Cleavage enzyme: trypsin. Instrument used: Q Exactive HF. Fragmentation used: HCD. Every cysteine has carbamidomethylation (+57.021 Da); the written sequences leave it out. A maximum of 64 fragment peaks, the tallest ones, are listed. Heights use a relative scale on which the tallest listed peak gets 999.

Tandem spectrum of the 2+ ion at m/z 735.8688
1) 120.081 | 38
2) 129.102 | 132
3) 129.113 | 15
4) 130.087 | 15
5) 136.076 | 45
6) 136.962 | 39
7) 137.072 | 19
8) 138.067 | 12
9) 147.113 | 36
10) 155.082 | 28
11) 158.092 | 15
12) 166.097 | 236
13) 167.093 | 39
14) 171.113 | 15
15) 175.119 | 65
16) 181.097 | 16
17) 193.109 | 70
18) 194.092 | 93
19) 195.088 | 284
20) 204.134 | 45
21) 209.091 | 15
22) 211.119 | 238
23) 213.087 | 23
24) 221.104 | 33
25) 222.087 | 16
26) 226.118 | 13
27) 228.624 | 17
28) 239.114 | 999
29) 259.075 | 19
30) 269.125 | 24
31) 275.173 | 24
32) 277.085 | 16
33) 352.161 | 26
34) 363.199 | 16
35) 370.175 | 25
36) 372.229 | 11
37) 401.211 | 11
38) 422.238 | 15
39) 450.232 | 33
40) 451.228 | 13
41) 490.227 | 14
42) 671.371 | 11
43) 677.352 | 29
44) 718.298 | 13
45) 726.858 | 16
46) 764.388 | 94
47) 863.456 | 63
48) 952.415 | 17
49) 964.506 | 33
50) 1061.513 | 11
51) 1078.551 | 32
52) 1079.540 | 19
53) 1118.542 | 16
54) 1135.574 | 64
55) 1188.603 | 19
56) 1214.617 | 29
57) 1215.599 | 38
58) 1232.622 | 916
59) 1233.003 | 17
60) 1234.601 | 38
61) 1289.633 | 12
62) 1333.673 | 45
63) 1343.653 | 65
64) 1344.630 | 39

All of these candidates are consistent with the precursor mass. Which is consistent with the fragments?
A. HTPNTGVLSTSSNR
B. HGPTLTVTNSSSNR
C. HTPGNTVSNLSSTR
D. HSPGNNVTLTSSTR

HTPGNTVSNLSSTR, candidate C.

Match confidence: 0.99
Annotation: imm R (129.113), internal PG (155.082), y1-NH3 (158.092), y1 (175.119), a2 (211.119), b2-H2O (221.104), b2 (239.114), internal PGN (269.125), y3 (363.199), internal TPGN (370.175), y4 (450.232), y6 (677.352), prec-H2O^2 (726.858), y7 (764.388), y8 (863.456), y9 (964.506), y10-NH3 (1061.513), y10 (1078.551), y11-NH3 (1118.542), y11 (1135.574), y12-H2O (1214.617), y12-NH3 (1215.599), y12 (1232.622), y13 (1333.673)